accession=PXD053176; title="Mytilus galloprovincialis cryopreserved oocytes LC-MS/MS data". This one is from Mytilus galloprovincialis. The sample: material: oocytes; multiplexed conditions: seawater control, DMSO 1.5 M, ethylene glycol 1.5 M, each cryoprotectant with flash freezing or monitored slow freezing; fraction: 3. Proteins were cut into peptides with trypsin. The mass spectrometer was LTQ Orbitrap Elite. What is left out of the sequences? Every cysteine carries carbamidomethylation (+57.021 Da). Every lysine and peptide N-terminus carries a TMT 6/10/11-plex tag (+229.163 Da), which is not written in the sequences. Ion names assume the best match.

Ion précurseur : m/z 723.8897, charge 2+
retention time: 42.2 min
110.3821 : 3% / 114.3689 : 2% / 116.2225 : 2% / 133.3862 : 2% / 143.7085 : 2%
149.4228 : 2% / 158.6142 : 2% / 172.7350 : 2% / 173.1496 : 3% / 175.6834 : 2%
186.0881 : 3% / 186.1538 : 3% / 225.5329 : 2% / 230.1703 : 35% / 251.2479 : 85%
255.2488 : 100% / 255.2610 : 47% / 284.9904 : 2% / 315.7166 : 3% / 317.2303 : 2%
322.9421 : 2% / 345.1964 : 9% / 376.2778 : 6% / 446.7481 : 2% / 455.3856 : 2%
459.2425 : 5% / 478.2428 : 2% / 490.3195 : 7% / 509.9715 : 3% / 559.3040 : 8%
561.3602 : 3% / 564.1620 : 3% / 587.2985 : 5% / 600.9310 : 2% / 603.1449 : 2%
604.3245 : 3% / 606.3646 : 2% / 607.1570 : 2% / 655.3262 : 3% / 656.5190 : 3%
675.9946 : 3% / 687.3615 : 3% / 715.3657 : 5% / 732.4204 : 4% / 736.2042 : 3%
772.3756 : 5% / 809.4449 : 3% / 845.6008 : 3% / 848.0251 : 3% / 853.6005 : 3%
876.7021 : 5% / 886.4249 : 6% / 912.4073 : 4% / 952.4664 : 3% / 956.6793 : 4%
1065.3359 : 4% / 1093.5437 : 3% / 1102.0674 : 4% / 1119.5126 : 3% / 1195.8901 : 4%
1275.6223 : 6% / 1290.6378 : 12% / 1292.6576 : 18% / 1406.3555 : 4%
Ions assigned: 230.1703 is whole tag, 345.1964 is b1, 376.2778 is y1, 459.2425 is b3, 490.3195 is y2, 559.3040 is a4, 561.3602 is y3, 587.2985 is b4, 687.3615 is a5, 715.3657 is b5, 732.4204 is y5, 772.3756 is b6, 886.4249 is b7
Leading candidate: DGGQQGNANK (0.90)
Theoretical neutral mass: 1445.7628 Da
Precursor mass error: +1.4 ppm
Explained intensity: 21%
Backbone bonds with an ion: 8 of 9
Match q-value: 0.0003
Source protein: Profilin (MGAL_10B051314, A0A8B6E3S0)
Neutral mass: 1445.765 Da
Order not fixed by the main ion series: none